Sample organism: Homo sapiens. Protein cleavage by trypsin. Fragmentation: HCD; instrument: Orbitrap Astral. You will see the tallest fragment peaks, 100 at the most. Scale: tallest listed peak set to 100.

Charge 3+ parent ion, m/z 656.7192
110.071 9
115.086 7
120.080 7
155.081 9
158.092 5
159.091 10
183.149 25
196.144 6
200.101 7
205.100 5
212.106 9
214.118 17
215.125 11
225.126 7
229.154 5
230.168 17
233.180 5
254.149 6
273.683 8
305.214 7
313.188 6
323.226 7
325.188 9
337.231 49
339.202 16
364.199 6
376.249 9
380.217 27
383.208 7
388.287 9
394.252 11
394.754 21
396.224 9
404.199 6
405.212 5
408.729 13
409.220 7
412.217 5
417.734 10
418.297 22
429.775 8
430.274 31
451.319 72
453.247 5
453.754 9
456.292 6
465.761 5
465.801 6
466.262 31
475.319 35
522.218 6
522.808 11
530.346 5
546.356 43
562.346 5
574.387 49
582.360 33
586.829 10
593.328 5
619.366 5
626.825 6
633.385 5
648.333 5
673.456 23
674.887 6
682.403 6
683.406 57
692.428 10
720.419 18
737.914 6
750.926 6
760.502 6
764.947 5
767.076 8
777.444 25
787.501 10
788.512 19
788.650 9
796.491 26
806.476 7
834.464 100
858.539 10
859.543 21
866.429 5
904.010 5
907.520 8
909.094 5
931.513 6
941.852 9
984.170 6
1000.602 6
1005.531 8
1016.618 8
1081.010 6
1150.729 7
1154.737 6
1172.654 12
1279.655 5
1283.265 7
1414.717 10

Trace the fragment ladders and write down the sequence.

The precursor m/z of 656.7192 at charge 3+ translates to a neutral mass of 1967.136 Da.

Reading the y ions from the C-terminus, with water plus a proton (19.018) as the start:
y1 451.319: +432.301 = K(+304.21)
y2 582.360: +131.041 = M
y3 683.406: +101.046 = T
y4 796.491: +113.085 = L/I
From the final y ion to the whole peptide (MH+): 1171.65 = residues not identified by this step

From the N-terminus, the b series, with one proton (1.007) as its origin:
b1 418.297: +417.290 = L/I with the terminal +304.21
b2 546.356: +128.059 = Q
b3 633.385: +87.029 = S
b4 720.419: +87.034 = S
b5 777.444: +57.025 = G
b6 834.464: +57.020 = G
b7 931.513: +97.049 = P
b9 1172.654: +241.141 = perhaps L/I + Q (order unknown)

Together the steps give (+304.21)-LQSSGGP[241.141 Da]LTMK(+304.21), with each open stretch written as its mass. Leu and Ile weigh the same, so both are written L.

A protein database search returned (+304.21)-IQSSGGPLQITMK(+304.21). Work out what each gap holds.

241.141: LQ, 241.143 by calculation
Calculated mass 1967.137 Da; observed 1967.136 Da.

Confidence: very strong, 99%
Annotated peaks:
451.319 → y1
582.360 → y2
683.406 → y3
796.491 → y4
418.297 → b1
546.356 → b2
633.385 → b3
720.419 → b4
777.444 → b5
834.464 → b6
931.513 → b7
1172.654 → b9
907.520 → y5-NH3
692.428 → a4
325.188 → GGPL internal
339.202 → PLQ internal
396.224 → GPLQ internal
305.214 → whole tag